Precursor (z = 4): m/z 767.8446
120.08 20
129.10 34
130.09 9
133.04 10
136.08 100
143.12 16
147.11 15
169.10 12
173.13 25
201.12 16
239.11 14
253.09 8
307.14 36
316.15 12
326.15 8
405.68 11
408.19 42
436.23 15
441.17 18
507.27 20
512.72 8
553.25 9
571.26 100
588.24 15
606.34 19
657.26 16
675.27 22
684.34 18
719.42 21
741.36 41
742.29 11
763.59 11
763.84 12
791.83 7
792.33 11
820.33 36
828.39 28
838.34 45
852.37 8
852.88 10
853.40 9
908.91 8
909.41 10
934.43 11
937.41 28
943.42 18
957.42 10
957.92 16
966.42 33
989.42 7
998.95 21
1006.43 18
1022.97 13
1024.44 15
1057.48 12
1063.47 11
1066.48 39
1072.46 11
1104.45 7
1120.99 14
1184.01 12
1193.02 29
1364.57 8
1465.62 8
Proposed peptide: STHDFSYVSLDITHTYEEDSGIYTC[+57.0215]K (prob. 0.99)
Modified residues: carbamidomethylation on C25
Error: +3.3 ppm
Backbone bonds with an ion: 22 of 25
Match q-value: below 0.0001
Neutral mass: 3067.349 Da
Order not shown by the fragments: S1-H3, T13-H14
What each peak is: imm(F) at 120.08, y1-H2O at 129.10, y1-NH3 at 130.09, imm(C(cam)) at 133.04, imm(Y) at 136.08, y1 at 147.11, internal SL-CO at 173.13, internal SL at 201.12, internal TH at 239.11, internal HD at 253.09, y2 at 307.14, internal SLD at 316.15, b3 at 326.15, y3 at 408.19, b4 at 441.17, b9 2+ at 512.72, y4-H2O at 553.25, y4 at 571.26, b5 at 588.24, b6-H2O at 657.26, b6 at 675.27, y5 at 684.34, y6 at 741.36, prec-NH3 4+ at 763.59, prec-NH3 4+ M+1 at 763.84, b7-H2O at 820.33, y7 at 828.39, b7 at 838.34, y14 2+ at 852.37, y15 2+ at 908.91, a8 at 909.41, b16 2+ at 934.43, b8 at 937.41, y8 at 943.42, y16-H2O 2+ at 957.42, y16-H2O 2+ M+1 at 957.92, y16 2+ at 966.42, b17 2+ at 998.95, b9-H2O at 1006.43, y17 2+ at 1022.97, b9 at 1024.44, y18-H2O 2+ at 1057.48, b18 2+ at 1063.47, y18 2+ at 1066.48, y9 at 1072.46, b19 2+ at 1120.99, b21-H2O 2+ at 1184.01, b21 2+ at 1193.02, y11 at 1364.57, y12 at 1465.62

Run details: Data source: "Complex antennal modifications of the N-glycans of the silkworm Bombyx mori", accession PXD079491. Species: Bombyx mori. Sample conditions: extract: HILIC glycopeptide enrichment, trypsin in-solution digest. Enzymatic digestion was performed using trypsin. MS2 spectra: HCD, acquired on Q Exactive HF.